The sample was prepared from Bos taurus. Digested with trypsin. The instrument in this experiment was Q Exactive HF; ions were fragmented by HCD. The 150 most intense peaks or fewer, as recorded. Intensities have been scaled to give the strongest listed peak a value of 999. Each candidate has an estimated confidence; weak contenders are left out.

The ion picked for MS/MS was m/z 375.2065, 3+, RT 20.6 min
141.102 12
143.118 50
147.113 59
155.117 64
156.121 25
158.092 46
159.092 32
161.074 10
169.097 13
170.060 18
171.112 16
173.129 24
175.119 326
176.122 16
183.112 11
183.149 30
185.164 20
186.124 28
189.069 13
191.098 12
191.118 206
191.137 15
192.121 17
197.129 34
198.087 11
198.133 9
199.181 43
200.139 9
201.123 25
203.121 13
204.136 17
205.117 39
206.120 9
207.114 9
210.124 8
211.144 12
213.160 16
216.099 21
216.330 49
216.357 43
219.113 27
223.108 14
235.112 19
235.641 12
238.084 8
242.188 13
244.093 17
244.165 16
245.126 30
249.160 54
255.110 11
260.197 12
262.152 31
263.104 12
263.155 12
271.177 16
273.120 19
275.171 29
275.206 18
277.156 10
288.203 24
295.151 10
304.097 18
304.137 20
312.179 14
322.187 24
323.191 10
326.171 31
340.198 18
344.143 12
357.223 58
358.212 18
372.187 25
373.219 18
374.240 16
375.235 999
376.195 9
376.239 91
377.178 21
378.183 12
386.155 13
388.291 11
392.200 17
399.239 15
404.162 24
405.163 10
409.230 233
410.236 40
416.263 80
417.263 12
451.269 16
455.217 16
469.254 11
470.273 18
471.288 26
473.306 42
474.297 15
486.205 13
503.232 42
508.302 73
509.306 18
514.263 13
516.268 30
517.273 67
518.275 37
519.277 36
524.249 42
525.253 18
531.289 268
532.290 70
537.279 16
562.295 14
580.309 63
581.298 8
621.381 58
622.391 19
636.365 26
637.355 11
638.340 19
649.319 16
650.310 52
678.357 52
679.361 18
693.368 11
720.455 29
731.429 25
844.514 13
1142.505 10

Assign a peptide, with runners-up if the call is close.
{"MGSQVIVPHR": "99%"}

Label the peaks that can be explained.
y1 175.119
y2 312.179
y3 409.230
y3²⁺ 205.117
y4 508.302
y5 621.381
y6 720.455
b2 189.069
b4 404.162
b5 503.232
y1-NH3 158.092
y2-NH3 295.151
y3-NH3 392.200
b4-H2O 386.155
b5-NH3 486.205
a2 161.074
int. GSQ-H2O 255.110
int. GSQ 273.120
int. GSQV 372.187
y1 isotope 176.122
b4 isotope 405.163
y3 isotope 410.236
y4 isotope 509.306